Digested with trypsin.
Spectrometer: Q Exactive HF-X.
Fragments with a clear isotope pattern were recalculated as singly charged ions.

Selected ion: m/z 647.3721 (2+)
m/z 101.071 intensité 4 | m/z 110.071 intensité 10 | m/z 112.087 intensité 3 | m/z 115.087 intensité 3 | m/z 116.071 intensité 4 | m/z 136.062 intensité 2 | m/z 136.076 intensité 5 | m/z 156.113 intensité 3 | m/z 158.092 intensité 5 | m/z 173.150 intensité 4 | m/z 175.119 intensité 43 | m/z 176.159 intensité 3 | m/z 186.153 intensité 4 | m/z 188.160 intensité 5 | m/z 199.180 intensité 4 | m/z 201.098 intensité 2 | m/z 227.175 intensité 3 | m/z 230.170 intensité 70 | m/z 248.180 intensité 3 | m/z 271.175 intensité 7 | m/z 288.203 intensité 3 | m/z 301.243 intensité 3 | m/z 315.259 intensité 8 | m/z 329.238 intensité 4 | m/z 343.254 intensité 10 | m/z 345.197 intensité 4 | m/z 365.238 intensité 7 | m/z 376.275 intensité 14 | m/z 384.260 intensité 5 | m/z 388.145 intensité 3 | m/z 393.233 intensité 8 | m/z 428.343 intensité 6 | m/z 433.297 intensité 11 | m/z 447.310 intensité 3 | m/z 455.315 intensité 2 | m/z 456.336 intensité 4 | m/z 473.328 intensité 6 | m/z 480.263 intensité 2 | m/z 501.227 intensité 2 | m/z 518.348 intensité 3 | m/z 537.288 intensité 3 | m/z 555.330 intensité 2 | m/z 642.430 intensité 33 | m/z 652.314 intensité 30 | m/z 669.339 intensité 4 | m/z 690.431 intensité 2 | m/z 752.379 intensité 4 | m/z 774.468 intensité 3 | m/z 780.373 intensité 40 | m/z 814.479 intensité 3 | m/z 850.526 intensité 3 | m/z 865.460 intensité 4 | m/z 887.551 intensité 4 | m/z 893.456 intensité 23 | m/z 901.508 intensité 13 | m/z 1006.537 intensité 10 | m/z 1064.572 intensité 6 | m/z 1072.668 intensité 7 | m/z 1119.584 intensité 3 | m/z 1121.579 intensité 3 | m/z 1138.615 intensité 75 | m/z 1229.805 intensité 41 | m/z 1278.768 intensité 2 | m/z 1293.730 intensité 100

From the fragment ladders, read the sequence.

The precursor's neutral mass is 1292.730 Da, given m/z 647.3721 and charge 2+.

y series read C-terminus first; origin at water plus a proton (19.018):
y1 175.119: +156.101 = R
y2 288.203: +113.084 = L/I
y? 642.430: +354.227 = a gap, not read here
y? 814.479: +172.049 = a gap (could be D + G, in either order)
y? 901.508: +87.029 = S
What remains between the final y ion and the whole peptide (MH+)? 392.23 = Y with the terminal +229.16

From the N-terminus, the b series, with one proton (1.007) as its origin:
b1 393.233: +392.226 = Y with the terminal +229.16
b2 480.263: +87.030 = S
b3 537.288: +57.025 = G
b4 652.314: +115.026 = D
b5 780.373: +128.059 = Q
b6 893.456: +113.083 = L/I
b7 1006.537: +113.081 = L/I
Interval from the last b ion to the full peptide (MH+ less H2O): 269.19 = a gap (could be L/I + R, in either order)

The match is the peptide [TMT6plex]-YSGDQILIR. Its calculated mass is 1292.729 Da. The mass differences alone cannot distinguish L from I.

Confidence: 0.99
Matched peaks: Q immonium 101.071 | R-NH3 immonium 112.087 | Y immonium 136.076 | y1-NH3 158.092 | y1 175.119 | intact tag 230.170 | y2-NH3 271.175 | y2 288.203 | a1 365.238 | y3-NH3 384.260 | internal SGDQ 388.145 | b1 393.233 | b2 480.263 | b3 537.288 | y5 642.430 | b4 652.314 | a5 752.379 | b5 780.373 | y7 814.479 | a6 865.460 | b6 893.456 | y8 901.508 | b7 1006.537 | p 1293.730